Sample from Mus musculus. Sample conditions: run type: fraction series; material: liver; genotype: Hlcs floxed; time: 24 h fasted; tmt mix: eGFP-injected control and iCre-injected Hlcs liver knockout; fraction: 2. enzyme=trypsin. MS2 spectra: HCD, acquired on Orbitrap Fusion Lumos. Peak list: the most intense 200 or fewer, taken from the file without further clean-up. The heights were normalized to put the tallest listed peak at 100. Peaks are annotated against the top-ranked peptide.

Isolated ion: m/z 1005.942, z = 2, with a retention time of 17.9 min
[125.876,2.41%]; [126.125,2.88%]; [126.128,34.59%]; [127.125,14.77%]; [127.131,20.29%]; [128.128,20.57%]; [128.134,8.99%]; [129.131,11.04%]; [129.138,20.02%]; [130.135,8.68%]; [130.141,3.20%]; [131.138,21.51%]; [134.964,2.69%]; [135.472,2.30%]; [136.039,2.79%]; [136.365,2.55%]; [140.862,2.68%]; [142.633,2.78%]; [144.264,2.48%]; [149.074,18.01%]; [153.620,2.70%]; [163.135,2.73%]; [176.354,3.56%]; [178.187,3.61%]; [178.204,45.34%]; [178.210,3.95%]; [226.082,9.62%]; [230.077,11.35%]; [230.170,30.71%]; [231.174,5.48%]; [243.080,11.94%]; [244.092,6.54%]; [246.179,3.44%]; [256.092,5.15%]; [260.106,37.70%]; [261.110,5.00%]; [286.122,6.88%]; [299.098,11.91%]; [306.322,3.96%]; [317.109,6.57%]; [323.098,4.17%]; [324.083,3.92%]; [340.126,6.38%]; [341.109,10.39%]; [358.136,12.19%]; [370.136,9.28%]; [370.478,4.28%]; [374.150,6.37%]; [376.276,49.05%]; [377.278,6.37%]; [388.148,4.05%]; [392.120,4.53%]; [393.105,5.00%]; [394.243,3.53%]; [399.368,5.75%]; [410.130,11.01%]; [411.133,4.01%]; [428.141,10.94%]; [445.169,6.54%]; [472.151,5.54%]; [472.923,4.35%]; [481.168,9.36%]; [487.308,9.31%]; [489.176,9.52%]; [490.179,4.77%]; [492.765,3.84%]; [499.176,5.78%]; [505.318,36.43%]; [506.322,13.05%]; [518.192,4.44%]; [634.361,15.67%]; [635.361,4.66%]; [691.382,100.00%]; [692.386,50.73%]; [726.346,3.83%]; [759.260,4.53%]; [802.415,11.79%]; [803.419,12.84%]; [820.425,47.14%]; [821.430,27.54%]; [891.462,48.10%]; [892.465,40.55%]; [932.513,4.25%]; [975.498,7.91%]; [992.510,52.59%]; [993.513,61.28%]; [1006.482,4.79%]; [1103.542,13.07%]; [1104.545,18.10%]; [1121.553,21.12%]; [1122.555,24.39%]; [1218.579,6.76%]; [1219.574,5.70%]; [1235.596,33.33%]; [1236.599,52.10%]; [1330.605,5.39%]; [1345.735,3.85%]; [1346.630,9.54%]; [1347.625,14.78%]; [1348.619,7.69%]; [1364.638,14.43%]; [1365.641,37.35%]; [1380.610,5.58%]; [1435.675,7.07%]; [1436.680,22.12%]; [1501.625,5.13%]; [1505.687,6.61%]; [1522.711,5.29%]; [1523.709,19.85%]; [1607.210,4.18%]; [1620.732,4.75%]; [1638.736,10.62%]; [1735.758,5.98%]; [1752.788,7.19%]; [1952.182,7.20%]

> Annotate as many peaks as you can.
126.125 (reporter), 126.128 (reporter), 127.125 (reporter), 127.131 (reporter), 128.128 (reporter), 128.134 (reporter), 129.131 (reporter), 129.138 (reporter), 130.135 (reporter), 130.141 (reporter), 131.138 (reporter), 226.082 (int EN-H2O), 230.077 (int ND), 230.170 (whole tag), 231.174 (whole tag iso1), 243.080 (b2-NH3), 244.092 (int EN), 260.106 (b2), 261.110 (b2 iso1), 299.098 (int NDS-H2O), 317.109 (int NDS), 358.136 (int QND), 374.150 (b3), 376.276 (y1), 377.278 (y1 iso1), 388.148 (int NDSA), 445.169 (int QNDS), 472.151 (b4-NH3), 487.308 (y2-H2O), 489.176 (b4), 490.179 (b4 iso1), 505.318 (y2), 506.322 (y2 iso1), 634.361 (y3), 635.361 (y3 iso1), 691.382 (y4), 692.386 (y4 iso1), 759.260 (b7-NH3), 802.415 (y5-H2O), 820.425 (y5), 821.430 (y5 iso1), 891.462 (y6), 892.465 (y6 iso1), 992.510 (y7), 993.513 (y7 iso1), 1103.542 (y8-H2O), 1121.553 (y8), 1122.555 (y8 iso1), 1218.579 (y9-NH3), 1219.574 (y9-NH3 iso1), 1235.596 (y9), 1346.630 (y10-H2O), 1347.625 (y10-H2O iso1), 1348.619 (y10-H2O iso2), 1364.638 (y10), 1435.675 (y11), 1505.687 (y12-NH3), 1522.711 (y12)

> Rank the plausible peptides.
#1 MQNDSAENETAEGEEK[TMT6plex]: secure

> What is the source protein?
Caldesmon 1 (Cald1, E9QA15), residues 137 to 152.

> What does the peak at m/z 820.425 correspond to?
The ion y5 accounts for m/z 820.425: the last 5 residues (EGEEK), charge 1+.